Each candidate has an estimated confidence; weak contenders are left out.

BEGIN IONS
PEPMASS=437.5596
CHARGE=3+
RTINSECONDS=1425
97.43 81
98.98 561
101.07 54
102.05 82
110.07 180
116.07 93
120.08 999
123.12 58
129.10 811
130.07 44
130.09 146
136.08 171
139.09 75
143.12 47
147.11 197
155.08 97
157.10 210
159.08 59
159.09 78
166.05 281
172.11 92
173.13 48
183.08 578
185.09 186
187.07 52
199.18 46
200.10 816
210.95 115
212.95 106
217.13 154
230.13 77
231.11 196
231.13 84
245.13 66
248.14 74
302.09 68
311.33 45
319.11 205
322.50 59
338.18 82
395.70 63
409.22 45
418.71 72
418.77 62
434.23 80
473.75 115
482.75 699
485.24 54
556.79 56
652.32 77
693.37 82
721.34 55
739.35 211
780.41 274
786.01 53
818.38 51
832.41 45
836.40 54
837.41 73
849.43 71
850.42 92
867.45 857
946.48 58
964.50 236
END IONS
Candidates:
1. AQFPSSGRFWK (0.99)
Mods: none
Molecular formula: C62H87N17O15
Calculated monoisotopic mass: 1309.6568 Da
Mass error: +0.2 ppm
Bond coverage: 5 of 10
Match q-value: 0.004
Species: Homo sapiens
Measured neutral mass: 1309.657 Da
Fragment ions:
101.07 → imm. Q
120.08 → imm. F
129.10 → y1-H2O
130.09 → y1-NH3
147.11 → y1
157.10 → internal-PS-CO
159.09 → imm. W
172.11 → a2
183.08 → b2-NH3
185.09 → internal-PS
200.10 → b2
217.13 → internal-FP-CO
245.13 → internal-FP
434.23 → y7++
473.75 → y8-H2O++
482.75 → y8++
485.24 → internal-PSSGR
780.41 → y6
849.43 → y7-H2O
850.42 → y7-NH3
867.45 → y7
946.48 → y8-H2O
964.50 → y8

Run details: Sample source (organism): Homo sapiens. Tissue pulverised and lysed; HLA class I complexes immunopurified with W6/32 antibody on Protein G; peptides eluted in 10% acetic acid; offline RP-HPLC into 11 pooled fractions; nano LC-MS/MS on Q Exactive, label-free. No protease was used to prepare these peptides. The mass spectrometer used for acquisition was Q Exactive HF.